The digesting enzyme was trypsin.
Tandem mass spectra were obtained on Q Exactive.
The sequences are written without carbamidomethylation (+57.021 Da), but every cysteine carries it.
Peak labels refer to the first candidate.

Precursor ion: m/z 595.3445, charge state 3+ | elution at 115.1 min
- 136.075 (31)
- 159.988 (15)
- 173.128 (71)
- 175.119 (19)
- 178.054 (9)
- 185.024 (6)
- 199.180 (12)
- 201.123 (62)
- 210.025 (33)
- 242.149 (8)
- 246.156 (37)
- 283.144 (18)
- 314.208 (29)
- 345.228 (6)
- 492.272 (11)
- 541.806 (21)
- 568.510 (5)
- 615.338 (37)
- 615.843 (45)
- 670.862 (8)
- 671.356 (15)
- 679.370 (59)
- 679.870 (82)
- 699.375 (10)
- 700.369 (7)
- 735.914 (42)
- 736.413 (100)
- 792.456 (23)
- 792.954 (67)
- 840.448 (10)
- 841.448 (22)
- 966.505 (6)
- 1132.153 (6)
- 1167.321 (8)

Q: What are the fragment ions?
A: y1 +R at 175.119, y2 +A at 246.156, y6 at 699.375, y8++ +QR at 492.272, y9++ +V at 541.806, y10++ +F at 615.338, y11++ +Q at 679.370, y12++ +L at 735.914, y13++ +L at 792.456, b2 +SL at 201.123, b3 +L at 314.208, y8-NH3 at 966.505, y11-NH3++ at 670.862, a2 at 173.128, int LQ at 242.149, y10++ iso1 at 615.843, y11++ iso1 at 679.870

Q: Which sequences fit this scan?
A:
1. SLLLQFVQRPQVEAR (very strong)

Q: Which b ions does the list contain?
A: b2 and b3.